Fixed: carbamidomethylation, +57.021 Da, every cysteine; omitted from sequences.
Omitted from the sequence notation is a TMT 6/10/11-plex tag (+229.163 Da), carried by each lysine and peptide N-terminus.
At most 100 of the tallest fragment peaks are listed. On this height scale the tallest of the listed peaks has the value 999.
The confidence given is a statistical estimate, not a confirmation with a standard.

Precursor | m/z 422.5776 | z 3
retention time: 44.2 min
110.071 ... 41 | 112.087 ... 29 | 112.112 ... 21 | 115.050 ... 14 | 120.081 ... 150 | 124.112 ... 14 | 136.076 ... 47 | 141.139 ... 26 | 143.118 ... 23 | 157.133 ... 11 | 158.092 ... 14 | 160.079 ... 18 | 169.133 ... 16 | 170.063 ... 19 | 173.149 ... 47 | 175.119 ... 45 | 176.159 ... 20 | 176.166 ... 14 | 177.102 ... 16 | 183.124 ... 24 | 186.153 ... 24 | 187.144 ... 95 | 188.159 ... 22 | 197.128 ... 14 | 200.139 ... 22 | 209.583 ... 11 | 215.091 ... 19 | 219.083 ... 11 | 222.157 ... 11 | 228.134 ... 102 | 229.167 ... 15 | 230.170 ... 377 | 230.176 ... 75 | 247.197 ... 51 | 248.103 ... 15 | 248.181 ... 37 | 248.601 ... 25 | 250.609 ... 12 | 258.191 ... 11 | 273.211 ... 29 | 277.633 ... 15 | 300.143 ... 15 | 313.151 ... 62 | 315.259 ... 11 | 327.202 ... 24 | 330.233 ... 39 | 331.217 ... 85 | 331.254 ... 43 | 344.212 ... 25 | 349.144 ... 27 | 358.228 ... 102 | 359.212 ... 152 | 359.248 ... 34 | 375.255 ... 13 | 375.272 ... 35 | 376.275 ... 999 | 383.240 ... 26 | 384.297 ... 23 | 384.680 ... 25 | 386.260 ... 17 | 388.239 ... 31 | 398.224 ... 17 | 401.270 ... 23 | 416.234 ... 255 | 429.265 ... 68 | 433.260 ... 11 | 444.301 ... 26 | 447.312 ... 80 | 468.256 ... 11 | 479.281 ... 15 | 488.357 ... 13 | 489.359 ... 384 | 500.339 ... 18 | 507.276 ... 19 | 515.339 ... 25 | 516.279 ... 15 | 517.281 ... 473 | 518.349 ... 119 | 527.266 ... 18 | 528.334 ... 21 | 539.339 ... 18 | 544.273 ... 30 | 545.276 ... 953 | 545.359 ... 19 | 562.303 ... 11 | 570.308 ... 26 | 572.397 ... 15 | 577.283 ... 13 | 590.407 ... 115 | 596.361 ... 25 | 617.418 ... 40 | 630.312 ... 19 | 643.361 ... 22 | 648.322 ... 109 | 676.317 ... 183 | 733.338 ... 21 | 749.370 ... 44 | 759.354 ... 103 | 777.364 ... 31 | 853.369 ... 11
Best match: EGEMTLK (99%)
Calculated mass: 1264.7103 Da
Precursor error: +0.6 ppm
Bonds covered: 6 of 6
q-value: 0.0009
Species: Homo sapiens
Neutral mass: 1264.711 Da
Marked peaks:
  376.275 y_1
  489.359 y_2
  590.407 y_3
  359.212 b_1
  416.234 b_2
  545.276 b_3
  676.317 b_4
  777.364 b_5
  359.248 y_1-NH3
  572.397 y_3-H2O
  398.224 b_2-H2O
  527.266 b_3-H2O
  759.354 b_5-H2O
  331.217 a_1
  388.239 a_2
  517.281 a_3
  648.322 a_4
  749.370 a_5
  230.170 whole tag

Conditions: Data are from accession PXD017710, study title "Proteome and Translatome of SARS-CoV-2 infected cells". Sample species: Homo sapiens. Conditions of this sample: run type: fraction series; material: cells; fraction: 3. Protease: trypsin. Fragment spectra were generated by HCD and measured on Q Exactive HF.